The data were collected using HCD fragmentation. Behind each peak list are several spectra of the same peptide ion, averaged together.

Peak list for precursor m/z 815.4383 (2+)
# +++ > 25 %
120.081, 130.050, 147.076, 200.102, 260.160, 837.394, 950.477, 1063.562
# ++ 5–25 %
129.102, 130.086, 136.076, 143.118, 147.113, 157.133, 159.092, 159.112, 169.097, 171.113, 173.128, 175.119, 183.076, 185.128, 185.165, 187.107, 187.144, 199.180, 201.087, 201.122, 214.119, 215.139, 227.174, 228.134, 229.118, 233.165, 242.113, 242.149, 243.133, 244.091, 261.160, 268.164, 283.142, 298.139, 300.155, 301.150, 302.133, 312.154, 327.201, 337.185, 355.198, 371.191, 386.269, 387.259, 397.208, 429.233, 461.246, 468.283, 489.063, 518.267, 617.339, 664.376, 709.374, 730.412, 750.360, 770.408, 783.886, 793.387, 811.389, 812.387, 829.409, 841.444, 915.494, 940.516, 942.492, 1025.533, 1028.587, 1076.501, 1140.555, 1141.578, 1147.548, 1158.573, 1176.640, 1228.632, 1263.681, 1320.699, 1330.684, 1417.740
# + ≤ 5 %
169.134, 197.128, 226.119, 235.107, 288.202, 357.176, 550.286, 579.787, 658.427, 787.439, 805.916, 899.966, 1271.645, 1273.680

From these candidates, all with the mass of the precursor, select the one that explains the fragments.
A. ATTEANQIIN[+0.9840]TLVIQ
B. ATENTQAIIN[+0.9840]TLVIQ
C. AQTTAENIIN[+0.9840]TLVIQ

The answer is C, AQTTAENIIN[+0.9840]TLVIQ. Ion types: b and y; matched: 6 for A, 7 for B and 9 for C.

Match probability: 99%
Peak labels: y1-NH3 = 130.05, y1 = 147.08, b2-NH3 = 183.08, b2 = 200.10, y2-H2O = 242.15, y2-NH3 = 243.13, y2 = 260.16, y2 iso1 = 261.16, b3-H2O = 283.14, b3 = 301.15, internal TAE = 302.13, internal ENI = 357.18, internal N[+0.9840]TLV = 429.23, b8-H2O = 811.39, b8-NH3 = 812.39, b8 = 829.41, b9 = 942.49, y9 = 1028.59, b11-H2O = 1140.56, b11 = 1158.57, b12 = 1271.65